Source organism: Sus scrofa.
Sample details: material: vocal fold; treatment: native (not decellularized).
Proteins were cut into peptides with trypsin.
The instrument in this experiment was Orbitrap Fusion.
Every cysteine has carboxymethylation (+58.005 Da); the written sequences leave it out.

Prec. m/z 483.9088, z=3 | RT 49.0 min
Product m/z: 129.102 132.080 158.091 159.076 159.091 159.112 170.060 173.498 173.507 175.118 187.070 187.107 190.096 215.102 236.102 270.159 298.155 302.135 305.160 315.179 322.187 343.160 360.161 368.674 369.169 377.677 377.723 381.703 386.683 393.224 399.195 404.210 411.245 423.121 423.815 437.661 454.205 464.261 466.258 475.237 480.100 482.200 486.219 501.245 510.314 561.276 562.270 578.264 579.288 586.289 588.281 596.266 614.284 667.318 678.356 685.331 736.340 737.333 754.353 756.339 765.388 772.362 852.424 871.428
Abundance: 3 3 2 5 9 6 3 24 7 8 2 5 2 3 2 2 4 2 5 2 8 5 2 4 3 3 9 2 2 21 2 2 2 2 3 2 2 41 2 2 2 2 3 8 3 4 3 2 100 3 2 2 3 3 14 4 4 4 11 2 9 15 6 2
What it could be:
1) WKDAPSSVDAAFR [high]
Formula: C65H96N18O20; Intensity explained: 74%; Species: Sus scrofa; Neutral mass: 1448.705 Da; Residues whose order the peaks leave open: W1-K2, D3-A4
Ions assigned: 158.091 is b2++, 159.076 is internal-DA-CO, 159.091 is imm(W), 159.112 is internal-SV-CO, 175.118 is y1, 187.070 is internal-DA, 187.107 is internal-SV, 215.102 is internal-VD, 298.155 is b2-NH3, 302.135 is internal-SVD, 305.160 is y2-NH3, 315.179 is b2, 322.187 is y2, 343.160 is internal-APSS, 377.677 is b7-H2O++, 386.683 is b7++, 393.224 is y3, 464.261 is y4, 475.237 is y9++, 486.219 is internal-PSSVD, 501.245 is b4, 561.276 is y5-H2O, 579.288 is y5, 667.318 is b6-H2O, 678.356 is y6, 685.331 is b6, 754.353 is b7-H2O, 765.388 is y7, 772.362 is b7, 852.424 is y8, 871.428 is b8